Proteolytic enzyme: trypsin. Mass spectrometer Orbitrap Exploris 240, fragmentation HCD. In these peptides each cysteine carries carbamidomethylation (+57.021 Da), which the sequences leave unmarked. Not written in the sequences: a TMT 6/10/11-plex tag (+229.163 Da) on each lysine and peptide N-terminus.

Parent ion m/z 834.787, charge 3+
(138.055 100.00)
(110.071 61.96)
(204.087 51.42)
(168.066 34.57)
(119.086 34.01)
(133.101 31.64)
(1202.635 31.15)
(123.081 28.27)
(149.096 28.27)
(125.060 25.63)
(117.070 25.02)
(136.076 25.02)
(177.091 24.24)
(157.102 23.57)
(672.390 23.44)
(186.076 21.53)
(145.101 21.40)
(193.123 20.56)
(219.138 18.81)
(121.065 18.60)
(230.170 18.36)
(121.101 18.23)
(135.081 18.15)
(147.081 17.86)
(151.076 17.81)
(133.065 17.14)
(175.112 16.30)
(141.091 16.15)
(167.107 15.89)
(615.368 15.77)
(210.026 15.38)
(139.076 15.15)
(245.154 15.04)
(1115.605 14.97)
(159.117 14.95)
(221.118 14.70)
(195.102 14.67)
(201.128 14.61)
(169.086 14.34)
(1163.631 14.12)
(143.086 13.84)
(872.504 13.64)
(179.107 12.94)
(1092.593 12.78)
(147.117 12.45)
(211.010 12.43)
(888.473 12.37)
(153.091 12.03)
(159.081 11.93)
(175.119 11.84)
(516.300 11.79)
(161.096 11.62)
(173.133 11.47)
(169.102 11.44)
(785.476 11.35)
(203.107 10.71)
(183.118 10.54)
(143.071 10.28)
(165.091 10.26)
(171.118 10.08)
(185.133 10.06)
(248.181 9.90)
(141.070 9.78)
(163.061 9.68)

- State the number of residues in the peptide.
  Length: 22 residues.

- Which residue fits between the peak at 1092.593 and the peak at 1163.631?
  The step is 71.038; alanine (A) has residue mass 71.037 and matches it.

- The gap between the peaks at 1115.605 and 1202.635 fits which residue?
  A gap of 87.030 fits serine (S), residue mass 87.032.

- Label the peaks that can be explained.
  175.119 → y1 +R
888.473 → y7
1115.605 → y9 +NL
1202.635 → y10 +S
516.300 → b4
615.368 → b5 +V
672.390 → b6 +G
785.476 → b7 +L
872.504 → b8 +S
1092.593 → b10 +YG
1163.631 → b11 +A
110.071 → Imm-H
136.076 → Imm-Y
230.170 → cleaved tag

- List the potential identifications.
  ASGAVGLSYGAHSNLCVNQIVR [fairly high]